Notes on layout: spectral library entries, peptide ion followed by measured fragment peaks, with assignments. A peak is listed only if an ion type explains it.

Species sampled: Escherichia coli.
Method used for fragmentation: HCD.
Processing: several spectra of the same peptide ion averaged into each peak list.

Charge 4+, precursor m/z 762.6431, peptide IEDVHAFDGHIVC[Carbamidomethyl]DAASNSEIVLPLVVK
102.056 21 imm. E
110.072 20 imm. H
120.081 16 imm. F
129.103 41 y1-H2O+
147.113 21 y1+
199.072 12 SE-H2O internal
215.141 16 a2+
217.083 14 SE internal
243.134 13 b2+
246.182 16 y2+
345.251 15 y3+
347.103 10 C[Carbamidomethyl]DA internal
358.161 17 b3+
409.282 21 PLVV internal
555.388 100 y5+
561.255 28 b10++
594.290 14 b5+
617.797 14 b11++
665.329 12 b6+
667.332 13 b12++
668.472 60 y6+
767.541 94 y7+
804.861 43 b14++
840.380 43 b15++
840.881 48 b15++ isotope
875.898 34 b16++
876.400 40 b16++ isotope
880.625 45 y8+
910.410 15 b17-H2O++
919.414 13 b17++
927.421 11 b8+
1009.668 11 y9+
1010.945 10 b19-H2O++
1075.965 15 b20-NH3++
1084.471 13 b20++
1121.505 15 b10+
1234.589 13 b11+
1333.659 14 b12+
ID confidence: 99%